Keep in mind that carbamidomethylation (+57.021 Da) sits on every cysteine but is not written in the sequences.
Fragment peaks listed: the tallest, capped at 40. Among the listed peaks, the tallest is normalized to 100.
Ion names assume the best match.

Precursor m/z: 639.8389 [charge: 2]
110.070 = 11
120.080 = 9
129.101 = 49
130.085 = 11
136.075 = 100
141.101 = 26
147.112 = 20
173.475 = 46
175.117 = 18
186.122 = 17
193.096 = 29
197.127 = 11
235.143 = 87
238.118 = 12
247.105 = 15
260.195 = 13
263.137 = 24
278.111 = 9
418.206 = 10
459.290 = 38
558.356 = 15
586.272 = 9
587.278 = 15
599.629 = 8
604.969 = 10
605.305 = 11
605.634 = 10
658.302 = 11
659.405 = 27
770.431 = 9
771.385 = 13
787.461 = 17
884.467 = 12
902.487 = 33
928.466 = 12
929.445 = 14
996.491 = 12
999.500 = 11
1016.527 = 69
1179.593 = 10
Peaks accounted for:
  147.112 y(1)
  260.195 y(2)
  459.290 y(4)
  558.356 y(5)
  659.405 y(6)
  787.461 y(7)
  902.487 y(8)
  1016.527 y(9)
  1179.593 y(10)
  263.137 b(2)
  129.101 y(1)-H2O
  130.085 y(1)-NH3
  770.431 y(7)-NH3
  884.467 y(8)-H2O
  999.500 y(9)-NH3
  235.143 a(2)
  278.111 internal-YN
  136.075 imm(Y)
Possible sequences: {"VYNDQTVAQIK": "99%"}
Mods: none; Formula: C56H91N15O19; Explained intensity: 63%; Neutral mass: 1277.663 Da; Order taken from the database: A8-Q9

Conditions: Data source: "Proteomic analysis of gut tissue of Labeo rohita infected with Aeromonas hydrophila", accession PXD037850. Taxonomy: Labeo rohita. Experimental condition: material: intestine tissue; treatment: vehicle (PBS injection); time: 48 hours post infection. Protease for the digest: trypsin. Which instrument and fragmentation? Orbitrap Fusion and HCD.